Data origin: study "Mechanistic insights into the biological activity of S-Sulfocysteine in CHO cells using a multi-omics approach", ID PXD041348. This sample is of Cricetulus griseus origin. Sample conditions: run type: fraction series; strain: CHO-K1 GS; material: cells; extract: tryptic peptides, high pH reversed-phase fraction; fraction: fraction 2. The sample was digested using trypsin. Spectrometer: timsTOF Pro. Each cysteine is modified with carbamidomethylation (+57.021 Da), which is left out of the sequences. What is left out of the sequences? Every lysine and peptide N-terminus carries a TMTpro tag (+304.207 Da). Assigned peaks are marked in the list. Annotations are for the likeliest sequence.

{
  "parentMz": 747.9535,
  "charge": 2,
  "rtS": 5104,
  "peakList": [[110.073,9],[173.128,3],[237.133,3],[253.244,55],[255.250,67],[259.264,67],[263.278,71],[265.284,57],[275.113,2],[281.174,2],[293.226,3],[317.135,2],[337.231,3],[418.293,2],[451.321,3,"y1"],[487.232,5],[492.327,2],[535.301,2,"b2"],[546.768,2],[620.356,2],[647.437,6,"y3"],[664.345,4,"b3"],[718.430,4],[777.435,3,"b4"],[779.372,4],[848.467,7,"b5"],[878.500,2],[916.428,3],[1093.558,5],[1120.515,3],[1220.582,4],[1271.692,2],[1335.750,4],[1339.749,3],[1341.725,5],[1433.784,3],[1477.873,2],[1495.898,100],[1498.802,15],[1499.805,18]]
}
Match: ETELAPVK (prob. 0.90)
Mods: only the fixed ones
Chemical formula: C55[13C]14H117N11[15N]4O20
Theoretical neutral mass: 1493.8950 Da
Bonds covered: 5 of 7
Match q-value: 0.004
Neutral mass: 1493.892 Da
Stretches of unproven order: E1-T2, P6-V7